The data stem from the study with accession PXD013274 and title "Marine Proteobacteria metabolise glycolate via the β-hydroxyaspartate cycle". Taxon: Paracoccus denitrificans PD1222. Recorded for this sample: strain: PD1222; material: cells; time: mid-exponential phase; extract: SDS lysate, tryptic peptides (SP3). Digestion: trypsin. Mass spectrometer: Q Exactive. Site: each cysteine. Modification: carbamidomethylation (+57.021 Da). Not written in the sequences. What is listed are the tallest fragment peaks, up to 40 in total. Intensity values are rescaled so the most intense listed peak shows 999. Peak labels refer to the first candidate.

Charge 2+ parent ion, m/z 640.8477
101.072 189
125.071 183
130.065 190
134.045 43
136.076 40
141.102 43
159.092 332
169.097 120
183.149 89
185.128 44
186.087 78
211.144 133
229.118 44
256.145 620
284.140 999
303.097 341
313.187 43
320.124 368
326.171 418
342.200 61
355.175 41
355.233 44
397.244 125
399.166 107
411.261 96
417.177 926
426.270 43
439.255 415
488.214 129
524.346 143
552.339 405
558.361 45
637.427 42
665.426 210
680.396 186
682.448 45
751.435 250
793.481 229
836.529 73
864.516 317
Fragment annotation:
134.045 y1+
320.124 y2+
417.177 y3+
488.214 y4+
211.144 b2+
439.255 b4+
552.339 b5+
665.426 b6+
793.481 b7+
864.516 b8+
399.166 y3-H2O+
183.149 a2+
411.261 a4+
524.346 a5+
637.427 a6+
836.529 a8+
141.102 AP-CO internal
169.097 AP internal
229.118 LD internal
256.145 PW-CO internal
284.140 PW internal
313.187 LQA internal
326.171 PLD internal
342.200 LDL internal
355.175 APW internal
355.233 LLQ internal
426.270 LLQA internal
680.396 PLDLLQ internal
101.072 imm(Q)
159.092 imm(W)
ID: IPLDLLQAPWD, 0.98
Precursor mass error: -0.3 ppm; Protein: Beta-lactamase domain protein (Pden_4706, A1BB73); Protein positions: 300-310; Order not shown by the fragments: I1-P2, L3-D4